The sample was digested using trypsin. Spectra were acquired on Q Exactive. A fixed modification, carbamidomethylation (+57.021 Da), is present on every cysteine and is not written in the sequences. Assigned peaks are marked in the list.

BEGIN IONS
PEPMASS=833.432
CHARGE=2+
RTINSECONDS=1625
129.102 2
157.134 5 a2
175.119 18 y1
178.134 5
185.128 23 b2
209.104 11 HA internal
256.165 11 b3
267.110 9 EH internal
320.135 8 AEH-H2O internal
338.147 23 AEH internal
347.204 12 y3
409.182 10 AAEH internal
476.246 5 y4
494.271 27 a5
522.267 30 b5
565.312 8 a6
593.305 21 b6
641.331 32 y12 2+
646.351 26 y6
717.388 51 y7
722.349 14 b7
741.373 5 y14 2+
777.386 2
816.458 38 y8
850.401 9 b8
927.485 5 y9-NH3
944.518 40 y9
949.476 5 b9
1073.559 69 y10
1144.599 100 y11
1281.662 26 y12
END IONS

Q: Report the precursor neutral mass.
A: 1664.849 Da, the result of (m/z minus 1.00728) times 2.

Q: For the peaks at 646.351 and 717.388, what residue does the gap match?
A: gap=71.037; residue=alanine (A); residue mass=71.037

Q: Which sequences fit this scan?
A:
1. LAAEHAEQVAGLETAR, 99%